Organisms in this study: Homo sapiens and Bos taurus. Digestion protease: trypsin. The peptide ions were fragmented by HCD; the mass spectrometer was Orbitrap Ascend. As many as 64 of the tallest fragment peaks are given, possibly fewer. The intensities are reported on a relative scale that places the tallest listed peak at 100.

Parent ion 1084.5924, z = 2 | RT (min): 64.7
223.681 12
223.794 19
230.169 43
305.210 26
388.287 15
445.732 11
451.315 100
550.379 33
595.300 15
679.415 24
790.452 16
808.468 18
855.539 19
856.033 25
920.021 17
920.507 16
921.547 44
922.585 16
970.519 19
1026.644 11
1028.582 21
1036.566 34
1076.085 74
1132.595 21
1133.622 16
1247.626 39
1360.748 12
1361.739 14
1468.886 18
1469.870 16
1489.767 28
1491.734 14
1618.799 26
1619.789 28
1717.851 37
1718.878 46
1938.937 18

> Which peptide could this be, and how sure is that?
- [Acetyl]-ASEELQK[TMTpro]DLEEVK[TMTpro]: 0.99

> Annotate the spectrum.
{"451.315": "y1", "550.379": "y2", "679.415": "y3", "808.468": "y4", "921.547": "y5", "1036.566": "y6", "1468.886": "y7", "920.021": "y10^2", "1132.595": "b7", "1247.626": "b8", "1360.748": "b9", "1489.767": "b10", "1618.799": "b11", "1717.851": "b12", "790.452": "y4-18", "1076.085": "p-17^2", "305.210": "cleaved tag", "1619.789": "b11 13C"}

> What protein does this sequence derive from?
Calcyclin-binding protein (CACYBP, Q9HB71, Homo sapiens), residues 2 to 14.

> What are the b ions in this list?
b7, b8, b9, b10, b11 and b12.